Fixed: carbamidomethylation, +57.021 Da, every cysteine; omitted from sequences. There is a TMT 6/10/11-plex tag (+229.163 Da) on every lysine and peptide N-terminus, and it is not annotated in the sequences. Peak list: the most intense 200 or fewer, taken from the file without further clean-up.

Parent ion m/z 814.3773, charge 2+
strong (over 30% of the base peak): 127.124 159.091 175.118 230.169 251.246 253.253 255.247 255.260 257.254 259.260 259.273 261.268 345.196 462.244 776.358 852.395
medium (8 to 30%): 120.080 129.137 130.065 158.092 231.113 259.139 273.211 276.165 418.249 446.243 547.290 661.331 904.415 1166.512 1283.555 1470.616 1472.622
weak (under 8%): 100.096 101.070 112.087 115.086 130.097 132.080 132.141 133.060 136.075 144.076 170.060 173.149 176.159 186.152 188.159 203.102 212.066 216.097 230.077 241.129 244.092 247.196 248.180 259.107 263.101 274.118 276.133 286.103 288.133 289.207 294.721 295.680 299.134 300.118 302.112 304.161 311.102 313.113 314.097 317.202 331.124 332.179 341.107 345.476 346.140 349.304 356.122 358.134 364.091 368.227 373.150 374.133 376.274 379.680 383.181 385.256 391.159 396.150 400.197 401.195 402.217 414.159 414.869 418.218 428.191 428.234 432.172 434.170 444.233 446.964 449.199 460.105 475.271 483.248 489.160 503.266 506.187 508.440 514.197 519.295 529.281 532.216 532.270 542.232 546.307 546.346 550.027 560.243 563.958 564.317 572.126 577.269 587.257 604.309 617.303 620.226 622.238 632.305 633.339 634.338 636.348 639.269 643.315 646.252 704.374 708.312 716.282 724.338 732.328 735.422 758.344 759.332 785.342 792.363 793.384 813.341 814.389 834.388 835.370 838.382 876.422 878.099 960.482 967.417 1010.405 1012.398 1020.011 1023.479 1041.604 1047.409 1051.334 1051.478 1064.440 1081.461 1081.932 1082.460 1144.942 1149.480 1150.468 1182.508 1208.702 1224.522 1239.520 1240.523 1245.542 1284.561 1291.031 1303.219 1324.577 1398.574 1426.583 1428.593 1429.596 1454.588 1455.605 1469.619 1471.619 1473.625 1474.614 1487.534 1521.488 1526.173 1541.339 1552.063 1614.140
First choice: DTTNDQFDWTR (99%)
Modifications: only the fixed ones; Molecular formula: C67[13C]4H103N18[15N]O25; Theoretical neutral mass: 1626.7477 Da; Precursor error: -4.7 ppm; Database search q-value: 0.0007; Taxon: Mytilus galloprovincialis; Measured neutral mass: 1626.740 Da
Interpreted peaks: 462.244: y3 | 175.118: y1 | 776.358: b5 | 159.091: imm(W) | 230.169: intact tag | 127.124: reporter ion | 852.395: y6 | 345.196: b1 | 129.137: reporter ion | 1166.512: b8 | 120.080: imm(F) | 259.139: y2-NH3 | 904.415: b6 | 661.331: b4 | 1283.555: y10 | 547.290: b3 | 446.243: b2 | 276.165: y2 | 158.092: y1-NH3 | 418.249: a2 | 835.370: y6-NH3 | 724.338: y5 | 876.422: a6 | 1081.461: y8 | 519.295: a3 | 391.159: DQF internal | 633.339: a4 | 331.124: TND internal | 529.281: b3-H2O | 112.087: imm(R-NH3) | 1182.508: y9 | 1051.478: b7 | 577.269: y4 | 358.134: NDQ internal | 432.172: TTND internal | 560.243: y4-NH3 | 834.388: y6-H2O | 758.344: b5-H2O | 1064.440: y8-NH3 | 1149.480: b8-NH3 | 101.070: imm(Q) | 967.417: y7 | 643.315: b4-H2O | 759.332: b5-NH3 | 444.233: y3-H2O | 317.202: a1 | 506.187: DQFD internal | 428.234: b2-H2O | 313.113: TND-H2O internal | 1284.561: y10+i | 1082.460: y8+i | 634.338: a4+i

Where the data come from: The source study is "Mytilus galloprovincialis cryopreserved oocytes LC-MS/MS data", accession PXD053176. The sample was sourced from Mytilus galloprovincialis. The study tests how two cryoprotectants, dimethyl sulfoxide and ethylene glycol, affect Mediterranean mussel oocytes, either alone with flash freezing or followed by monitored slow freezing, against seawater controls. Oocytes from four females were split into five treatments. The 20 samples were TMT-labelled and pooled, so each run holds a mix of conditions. Experimental condition: material: oocytes; multiplexed conditions: seawater control, DMSO 1.5 M, ethylene glycol 1.5 M, each cryoprotectant with flash freezing or monitored slow freezing; fraction: 1. The digest was prepared with trypsin. Spectrometer: LTQ Orbitrap Elite.